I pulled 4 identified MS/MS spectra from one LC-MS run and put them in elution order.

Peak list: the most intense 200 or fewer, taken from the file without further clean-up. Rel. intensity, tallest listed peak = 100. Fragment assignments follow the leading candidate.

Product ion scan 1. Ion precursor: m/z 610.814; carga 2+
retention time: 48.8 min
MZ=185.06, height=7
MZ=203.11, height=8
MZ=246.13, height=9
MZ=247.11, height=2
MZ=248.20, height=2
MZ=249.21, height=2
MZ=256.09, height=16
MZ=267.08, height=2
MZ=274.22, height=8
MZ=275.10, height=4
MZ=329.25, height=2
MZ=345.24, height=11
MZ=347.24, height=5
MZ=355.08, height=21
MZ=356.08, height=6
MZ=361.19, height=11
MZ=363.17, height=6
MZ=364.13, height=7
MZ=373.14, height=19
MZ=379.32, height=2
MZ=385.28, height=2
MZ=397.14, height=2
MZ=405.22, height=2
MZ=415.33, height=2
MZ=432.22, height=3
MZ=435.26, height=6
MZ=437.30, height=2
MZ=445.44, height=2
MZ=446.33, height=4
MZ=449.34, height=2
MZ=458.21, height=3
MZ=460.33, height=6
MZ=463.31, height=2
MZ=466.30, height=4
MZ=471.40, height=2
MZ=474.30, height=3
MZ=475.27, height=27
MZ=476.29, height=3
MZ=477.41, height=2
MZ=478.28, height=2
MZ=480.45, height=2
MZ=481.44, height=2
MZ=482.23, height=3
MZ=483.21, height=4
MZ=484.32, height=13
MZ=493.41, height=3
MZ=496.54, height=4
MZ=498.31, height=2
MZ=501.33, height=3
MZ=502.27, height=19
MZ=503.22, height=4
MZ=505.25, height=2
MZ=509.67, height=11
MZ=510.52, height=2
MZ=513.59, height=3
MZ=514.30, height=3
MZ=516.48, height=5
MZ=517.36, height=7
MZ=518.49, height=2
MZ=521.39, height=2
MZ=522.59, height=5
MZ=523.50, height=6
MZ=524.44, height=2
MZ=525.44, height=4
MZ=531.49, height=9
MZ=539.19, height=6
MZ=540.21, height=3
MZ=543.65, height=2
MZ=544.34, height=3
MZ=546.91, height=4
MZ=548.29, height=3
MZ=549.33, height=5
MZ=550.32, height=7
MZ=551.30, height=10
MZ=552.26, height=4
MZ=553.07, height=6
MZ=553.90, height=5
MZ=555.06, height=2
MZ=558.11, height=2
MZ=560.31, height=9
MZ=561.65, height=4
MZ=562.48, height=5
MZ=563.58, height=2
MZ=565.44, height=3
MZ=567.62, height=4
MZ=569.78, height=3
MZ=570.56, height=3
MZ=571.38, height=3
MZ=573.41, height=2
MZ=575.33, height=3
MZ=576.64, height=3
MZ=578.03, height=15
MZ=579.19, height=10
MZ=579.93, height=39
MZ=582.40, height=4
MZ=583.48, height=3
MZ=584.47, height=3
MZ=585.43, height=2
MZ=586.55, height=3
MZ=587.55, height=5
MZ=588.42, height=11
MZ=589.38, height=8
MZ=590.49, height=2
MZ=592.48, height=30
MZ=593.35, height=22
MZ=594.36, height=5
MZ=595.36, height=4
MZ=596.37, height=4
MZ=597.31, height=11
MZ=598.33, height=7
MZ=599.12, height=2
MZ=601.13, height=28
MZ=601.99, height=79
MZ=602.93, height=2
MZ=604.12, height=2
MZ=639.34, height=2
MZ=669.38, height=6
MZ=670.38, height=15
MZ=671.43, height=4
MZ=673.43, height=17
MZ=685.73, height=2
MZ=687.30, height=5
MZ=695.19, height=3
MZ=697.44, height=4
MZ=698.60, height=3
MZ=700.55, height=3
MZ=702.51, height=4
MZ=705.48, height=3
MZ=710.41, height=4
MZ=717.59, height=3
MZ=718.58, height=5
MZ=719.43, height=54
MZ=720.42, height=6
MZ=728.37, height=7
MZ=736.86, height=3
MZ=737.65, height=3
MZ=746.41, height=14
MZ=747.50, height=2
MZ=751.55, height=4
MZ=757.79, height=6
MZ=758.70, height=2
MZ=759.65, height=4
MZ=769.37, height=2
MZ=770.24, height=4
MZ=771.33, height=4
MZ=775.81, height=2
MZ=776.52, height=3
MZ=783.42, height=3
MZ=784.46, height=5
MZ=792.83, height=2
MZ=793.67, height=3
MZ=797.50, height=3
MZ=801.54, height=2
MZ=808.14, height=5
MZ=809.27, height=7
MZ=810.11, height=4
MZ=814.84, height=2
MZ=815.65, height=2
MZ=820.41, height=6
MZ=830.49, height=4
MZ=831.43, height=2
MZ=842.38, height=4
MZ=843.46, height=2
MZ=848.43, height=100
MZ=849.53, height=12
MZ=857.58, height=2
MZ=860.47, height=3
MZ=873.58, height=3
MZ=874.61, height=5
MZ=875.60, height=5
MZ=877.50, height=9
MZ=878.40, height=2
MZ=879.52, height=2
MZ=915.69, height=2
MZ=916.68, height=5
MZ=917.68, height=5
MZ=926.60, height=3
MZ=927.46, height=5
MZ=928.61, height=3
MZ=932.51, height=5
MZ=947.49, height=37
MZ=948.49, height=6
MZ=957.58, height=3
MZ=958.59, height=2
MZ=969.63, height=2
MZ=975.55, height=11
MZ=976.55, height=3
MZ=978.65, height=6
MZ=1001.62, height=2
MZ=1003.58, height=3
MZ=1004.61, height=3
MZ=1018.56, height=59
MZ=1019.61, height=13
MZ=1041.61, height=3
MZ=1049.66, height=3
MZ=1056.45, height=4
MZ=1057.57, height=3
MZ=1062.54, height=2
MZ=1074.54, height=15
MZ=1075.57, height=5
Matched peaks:
y3	361.19
y4	475.27
y6	719.43
y7	848.43
y8	947.49
y9	1018.56
y10^2+	560.31
b2	203.11
b3	274.22
b4	373.14
b5	502.27
b7	746.41
b8	860.47
b9	975.55
b10	1074.54
b3-H2O	256.09
b5-H2O	484.32
b6-H2O	597.31
b7-H2O	728.37
b8-H2O	842.38
a4	345.24
a3 or y2	246.13
p-H2O^2+	601.99
y4 isotope	476.29
b5 isotope	503.22
y6 isotope	720.42
b7 isotope	747.50
y7 isotope	849.53
y8 isotope	948.49
b9 isotope	976.55
y9 isotope	1019.61
b10 isotope	1075.57
Interpretation: TTAVEIMNDVK (very high)
Bond coverage: 9 of 10; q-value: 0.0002; Species: Clostridioides difficile

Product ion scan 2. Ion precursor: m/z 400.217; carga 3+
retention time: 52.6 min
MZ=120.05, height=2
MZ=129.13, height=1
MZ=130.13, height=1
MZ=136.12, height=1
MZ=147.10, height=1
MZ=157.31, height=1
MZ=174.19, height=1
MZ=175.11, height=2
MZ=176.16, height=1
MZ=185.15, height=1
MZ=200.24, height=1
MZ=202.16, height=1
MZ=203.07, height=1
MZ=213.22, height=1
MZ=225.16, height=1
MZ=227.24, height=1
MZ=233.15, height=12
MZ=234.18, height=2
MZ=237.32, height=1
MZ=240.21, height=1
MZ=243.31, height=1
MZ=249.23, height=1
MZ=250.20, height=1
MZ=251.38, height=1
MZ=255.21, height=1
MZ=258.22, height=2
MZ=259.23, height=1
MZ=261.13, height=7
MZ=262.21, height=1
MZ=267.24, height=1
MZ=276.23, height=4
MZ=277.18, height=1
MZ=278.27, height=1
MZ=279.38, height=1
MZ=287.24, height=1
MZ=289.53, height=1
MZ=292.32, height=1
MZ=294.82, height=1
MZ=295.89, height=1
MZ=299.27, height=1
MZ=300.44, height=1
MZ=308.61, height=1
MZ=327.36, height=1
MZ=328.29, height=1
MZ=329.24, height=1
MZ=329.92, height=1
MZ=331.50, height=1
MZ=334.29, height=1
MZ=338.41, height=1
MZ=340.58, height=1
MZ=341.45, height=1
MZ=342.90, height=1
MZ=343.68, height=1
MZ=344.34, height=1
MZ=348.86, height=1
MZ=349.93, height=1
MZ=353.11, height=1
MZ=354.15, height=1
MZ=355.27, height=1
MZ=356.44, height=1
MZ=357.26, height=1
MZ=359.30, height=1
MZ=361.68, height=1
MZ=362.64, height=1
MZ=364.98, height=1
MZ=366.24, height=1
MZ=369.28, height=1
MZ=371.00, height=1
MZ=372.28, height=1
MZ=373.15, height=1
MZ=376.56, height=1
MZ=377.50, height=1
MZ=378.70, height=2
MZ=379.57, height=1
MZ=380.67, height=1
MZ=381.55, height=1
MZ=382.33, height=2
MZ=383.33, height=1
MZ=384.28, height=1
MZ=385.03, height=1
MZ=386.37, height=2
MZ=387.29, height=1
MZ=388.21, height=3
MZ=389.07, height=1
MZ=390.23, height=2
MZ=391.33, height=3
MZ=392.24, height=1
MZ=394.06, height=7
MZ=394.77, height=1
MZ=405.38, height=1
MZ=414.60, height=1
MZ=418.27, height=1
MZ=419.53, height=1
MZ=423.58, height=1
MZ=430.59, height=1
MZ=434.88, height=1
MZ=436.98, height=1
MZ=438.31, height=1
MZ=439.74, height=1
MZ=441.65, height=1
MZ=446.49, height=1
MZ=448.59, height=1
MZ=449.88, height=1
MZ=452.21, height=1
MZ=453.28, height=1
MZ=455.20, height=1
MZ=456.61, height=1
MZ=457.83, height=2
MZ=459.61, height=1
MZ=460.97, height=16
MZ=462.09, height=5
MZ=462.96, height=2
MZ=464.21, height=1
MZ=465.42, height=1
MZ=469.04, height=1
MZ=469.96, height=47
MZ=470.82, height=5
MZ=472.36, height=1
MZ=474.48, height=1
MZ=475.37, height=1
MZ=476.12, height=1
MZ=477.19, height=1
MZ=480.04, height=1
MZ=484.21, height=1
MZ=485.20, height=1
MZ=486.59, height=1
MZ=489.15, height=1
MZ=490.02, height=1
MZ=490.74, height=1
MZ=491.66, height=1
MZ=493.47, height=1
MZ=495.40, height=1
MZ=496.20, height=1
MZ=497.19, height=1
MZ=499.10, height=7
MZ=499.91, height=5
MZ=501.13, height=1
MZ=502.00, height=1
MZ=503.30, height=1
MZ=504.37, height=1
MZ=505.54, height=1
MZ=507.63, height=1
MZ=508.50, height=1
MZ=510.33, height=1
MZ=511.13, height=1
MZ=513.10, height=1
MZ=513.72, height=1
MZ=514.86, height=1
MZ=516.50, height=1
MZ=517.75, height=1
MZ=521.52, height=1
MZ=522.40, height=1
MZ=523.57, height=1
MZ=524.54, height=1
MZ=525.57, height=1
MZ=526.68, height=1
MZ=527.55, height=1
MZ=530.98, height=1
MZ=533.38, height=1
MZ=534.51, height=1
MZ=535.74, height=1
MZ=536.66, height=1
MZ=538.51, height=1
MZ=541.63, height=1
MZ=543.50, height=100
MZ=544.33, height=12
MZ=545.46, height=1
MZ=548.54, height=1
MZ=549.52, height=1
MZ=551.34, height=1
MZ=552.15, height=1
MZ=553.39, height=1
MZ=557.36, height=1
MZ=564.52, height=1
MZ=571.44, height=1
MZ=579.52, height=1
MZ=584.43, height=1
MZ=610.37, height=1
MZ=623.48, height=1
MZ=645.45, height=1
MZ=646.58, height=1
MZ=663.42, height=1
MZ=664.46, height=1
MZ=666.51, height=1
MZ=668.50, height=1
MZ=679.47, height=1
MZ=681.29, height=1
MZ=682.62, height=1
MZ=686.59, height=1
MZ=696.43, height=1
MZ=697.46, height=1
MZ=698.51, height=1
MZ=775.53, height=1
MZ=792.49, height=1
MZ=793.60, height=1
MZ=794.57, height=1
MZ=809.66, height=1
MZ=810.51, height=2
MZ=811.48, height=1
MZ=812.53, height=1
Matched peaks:
y2	276.23
y7^2+	469.96
y8^2+	543.50
b2	261.13
y3-NH3	388.21
y7-H2O^2+	460.97
a2 or y5^3+	233.15
y3-NH3 isotope	389.07
Interpretation: LFELYKEEK (very high)
Bond coverage: 3 of 8; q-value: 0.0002; Species: Clostridioides difficile

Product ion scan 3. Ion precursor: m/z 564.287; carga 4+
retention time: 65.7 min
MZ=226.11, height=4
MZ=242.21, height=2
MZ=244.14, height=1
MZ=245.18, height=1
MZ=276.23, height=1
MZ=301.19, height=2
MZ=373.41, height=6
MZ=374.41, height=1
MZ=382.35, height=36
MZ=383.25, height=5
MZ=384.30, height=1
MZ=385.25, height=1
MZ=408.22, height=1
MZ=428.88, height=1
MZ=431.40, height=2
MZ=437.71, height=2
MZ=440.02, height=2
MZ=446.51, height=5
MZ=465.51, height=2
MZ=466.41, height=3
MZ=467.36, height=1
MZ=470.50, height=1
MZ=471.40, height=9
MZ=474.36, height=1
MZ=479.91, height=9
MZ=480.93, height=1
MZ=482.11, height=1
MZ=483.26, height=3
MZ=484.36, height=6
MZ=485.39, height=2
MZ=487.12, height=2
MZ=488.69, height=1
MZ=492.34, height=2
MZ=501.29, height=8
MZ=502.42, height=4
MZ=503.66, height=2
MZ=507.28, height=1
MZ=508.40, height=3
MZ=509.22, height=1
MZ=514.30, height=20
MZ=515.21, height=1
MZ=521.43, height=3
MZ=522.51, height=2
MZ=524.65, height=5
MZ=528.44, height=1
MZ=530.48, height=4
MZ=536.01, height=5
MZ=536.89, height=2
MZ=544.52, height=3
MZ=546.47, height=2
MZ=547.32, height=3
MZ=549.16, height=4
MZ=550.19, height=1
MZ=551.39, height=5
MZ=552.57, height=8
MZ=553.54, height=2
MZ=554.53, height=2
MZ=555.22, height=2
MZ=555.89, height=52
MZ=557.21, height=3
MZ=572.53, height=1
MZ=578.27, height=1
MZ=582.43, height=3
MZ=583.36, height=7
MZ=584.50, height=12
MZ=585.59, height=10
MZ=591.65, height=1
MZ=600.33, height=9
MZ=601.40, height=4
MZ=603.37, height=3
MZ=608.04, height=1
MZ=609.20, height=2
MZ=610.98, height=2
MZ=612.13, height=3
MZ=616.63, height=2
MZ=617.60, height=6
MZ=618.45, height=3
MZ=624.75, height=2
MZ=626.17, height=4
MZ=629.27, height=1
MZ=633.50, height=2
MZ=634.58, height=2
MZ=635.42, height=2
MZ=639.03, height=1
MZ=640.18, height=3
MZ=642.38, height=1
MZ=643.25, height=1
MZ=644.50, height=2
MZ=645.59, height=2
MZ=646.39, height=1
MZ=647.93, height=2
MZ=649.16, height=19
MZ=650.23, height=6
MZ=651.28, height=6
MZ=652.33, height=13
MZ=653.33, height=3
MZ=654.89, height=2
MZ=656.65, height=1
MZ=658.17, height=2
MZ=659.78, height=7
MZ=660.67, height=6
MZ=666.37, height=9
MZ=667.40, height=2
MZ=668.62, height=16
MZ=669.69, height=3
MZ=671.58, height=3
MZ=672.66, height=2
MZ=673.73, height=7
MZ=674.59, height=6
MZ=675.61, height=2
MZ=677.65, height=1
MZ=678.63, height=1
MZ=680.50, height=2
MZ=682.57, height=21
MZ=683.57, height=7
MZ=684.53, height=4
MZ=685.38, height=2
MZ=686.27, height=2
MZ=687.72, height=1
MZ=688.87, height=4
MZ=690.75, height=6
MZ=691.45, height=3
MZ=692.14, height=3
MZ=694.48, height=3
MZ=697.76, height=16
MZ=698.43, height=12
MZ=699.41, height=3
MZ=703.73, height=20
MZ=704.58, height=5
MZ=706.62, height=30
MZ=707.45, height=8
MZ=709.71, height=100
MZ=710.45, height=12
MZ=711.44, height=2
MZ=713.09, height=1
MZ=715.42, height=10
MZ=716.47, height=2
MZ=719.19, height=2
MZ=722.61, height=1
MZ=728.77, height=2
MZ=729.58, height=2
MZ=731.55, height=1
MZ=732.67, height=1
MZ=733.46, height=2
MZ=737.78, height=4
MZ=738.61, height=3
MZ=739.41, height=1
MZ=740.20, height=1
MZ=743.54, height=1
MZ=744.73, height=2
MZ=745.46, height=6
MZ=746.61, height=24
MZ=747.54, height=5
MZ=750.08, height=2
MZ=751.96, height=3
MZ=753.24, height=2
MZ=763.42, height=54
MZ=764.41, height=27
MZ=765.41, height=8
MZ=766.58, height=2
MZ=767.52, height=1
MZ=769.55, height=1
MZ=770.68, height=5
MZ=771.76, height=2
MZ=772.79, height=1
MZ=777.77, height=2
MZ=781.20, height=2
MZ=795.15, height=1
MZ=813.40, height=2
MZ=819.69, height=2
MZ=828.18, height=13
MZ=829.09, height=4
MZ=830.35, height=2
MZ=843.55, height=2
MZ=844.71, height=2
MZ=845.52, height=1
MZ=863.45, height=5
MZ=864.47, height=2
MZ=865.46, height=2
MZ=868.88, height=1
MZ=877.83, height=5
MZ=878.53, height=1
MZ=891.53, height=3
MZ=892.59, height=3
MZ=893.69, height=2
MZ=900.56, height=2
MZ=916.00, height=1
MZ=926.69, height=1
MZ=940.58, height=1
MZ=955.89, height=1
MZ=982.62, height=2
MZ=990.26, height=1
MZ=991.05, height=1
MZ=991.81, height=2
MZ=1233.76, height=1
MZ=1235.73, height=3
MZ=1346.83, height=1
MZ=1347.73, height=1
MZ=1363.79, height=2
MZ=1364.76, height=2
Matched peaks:
y5	609.20
y6	666.37
y7	763.42
y7^2+	382.35
y8	891.53
y10^2+	584.50
y11^2+	649.16
y12^2+	706.62
y12^3+	471.40
y13^3+	514.30
y14^2+	828.18
y14^3+	552.57
y17^3+	652.33
y19^3+	709.71
b5	501.29
b6	600.33
b7	715.42
b8	843.55
b9^2+	479.91
b12^2+	682.57
b13^2+	746.61
b5-H2O	483.26
b7-NH3	698.43
b19^3+ or y19-H2O^3+	703.73
b6 isotope	601.40
y6 isotope	667.40
b7-NH3 isotope	699.41
b7 isotope	716.47
y7 isotope	764.41
Interpretation: KGDTVVDKDEYIKPGTTMEK (very high)
Bond coverage: 12 of 19; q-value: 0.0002; Species: Clostridioides difficile

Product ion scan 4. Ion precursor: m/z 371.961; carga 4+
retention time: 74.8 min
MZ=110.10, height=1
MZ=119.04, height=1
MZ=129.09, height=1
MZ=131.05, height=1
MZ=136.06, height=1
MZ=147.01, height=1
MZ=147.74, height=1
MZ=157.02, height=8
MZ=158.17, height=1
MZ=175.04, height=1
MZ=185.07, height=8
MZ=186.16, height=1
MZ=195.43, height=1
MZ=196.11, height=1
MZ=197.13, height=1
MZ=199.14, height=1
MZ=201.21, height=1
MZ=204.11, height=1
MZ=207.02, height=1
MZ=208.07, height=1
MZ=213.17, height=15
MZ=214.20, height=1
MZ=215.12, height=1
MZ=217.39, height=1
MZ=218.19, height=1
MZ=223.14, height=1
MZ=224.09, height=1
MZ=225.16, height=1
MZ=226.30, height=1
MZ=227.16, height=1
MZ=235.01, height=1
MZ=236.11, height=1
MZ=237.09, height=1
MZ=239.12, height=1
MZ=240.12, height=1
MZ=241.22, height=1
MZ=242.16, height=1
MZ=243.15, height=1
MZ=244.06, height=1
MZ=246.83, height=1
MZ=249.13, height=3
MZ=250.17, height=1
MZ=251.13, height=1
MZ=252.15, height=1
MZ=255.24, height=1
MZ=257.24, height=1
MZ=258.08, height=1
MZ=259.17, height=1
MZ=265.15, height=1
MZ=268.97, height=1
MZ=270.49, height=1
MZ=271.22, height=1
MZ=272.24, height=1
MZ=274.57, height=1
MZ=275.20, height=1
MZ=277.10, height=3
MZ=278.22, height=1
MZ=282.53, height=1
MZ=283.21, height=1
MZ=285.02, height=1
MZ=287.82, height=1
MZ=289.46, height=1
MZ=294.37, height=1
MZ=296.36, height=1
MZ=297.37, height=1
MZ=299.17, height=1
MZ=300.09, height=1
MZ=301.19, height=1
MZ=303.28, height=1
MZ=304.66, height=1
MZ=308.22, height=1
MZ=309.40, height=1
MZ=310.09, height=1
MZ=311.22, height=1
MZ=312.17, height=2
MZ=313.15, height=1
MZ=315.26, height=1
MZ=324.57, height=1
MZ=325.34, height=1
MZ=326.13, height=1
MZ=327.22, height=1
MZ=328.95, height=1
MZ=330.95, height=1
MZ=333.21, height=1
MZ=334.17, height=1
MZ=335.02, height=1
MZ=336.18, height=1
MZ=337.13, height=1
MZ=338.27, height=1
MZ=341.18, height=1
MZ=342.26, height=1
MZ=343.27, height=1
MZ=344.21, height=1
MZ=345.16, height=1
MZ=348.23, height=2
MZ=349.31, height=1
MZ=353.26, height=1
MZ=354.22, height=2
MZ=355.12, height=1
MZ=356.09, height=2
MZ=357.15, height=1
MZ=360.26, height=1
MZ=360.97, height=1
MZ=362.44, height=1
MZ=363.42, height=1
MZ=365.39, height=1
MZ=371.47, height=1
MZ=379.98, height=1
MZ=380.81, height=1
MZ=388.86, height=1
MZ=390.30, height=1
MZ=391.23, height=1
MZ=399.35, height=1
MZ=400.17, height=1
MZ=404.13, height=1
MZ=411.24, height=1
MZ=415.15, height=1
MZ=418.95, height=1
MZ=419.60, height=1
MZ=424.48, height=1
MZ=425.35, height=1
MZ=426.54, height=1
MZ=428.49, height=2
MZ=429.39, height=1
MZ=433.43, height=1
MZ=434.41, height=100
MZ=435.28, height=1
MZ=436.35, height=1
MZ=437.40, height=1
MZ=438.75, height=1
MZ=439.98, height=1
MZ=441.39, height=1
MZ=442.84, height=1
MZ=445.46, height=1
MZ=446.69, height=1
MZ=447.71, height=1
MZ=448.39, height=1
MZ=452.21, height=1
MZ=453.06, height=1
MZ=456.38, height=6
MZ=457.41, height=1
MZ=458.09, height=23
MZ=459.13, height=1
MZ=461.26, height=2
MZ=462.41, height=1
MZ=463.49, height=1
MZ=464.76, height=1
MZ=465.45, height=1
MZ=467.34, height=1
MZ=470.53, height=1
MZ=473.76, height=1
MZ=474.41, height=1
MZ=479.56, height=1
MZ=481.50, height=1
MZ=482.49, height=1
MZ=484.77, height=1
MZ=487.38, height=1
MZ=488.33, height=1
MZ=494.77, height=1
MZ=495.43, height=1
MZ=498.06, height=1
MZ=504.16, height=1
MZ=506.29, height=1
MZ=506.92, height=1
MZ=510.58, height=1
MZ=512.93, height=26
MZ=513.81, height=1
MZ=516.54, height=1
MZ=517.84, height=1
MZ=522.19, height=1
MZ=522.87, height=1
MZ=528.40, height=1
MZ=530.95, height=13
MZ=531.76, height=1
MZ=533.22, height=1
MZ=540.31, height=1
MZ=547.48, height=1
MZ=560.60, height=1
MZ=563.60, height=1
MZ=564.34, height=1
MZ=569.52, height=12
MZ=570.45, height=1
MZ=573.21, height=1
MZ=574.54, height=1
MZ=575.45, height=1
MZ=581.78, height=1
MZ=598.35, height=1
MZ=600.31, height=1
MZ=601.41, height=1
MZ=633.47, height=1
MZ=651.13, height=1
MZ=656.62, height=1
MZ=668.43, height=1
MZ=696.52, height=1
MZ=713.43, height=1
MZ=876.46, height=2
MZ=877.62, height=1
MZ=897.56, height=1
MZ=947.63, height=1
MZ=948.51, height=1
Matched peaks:
y2	312.17
y3^2+	213.17
y7^2+	456.38
y8^2+	512.93
y9^2+	569.52
y10^3+	434.41
y11^3+	458.09
b2	185.07
b9^2+	530.95
Interpretation: LAYILNEKDLHR (very high)
Bond coverage: 7 of 11; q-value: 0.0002; Species: Clostridioides difficile

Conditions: This one is from Clostridioides difficile 630. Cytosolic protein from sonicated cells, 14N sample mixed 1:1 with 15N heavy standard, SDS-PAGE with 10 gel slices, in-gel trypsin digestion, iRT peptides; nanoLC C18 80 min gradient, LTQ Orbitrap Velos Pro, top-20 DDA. Conditions of this sample: strain: 630Δerm; material: cells; extract: cytosolic protein fraction; medium: brain heart infusion (BHI) complex medium; time: late exponential phase; internal standard: 15N-labelled cells grown on 15N-CDCM. The digesting enzyme was trypsin. Acquired on LTQ Orbitrap Velos with CID. Fragment tolerance: 0.5 m/z.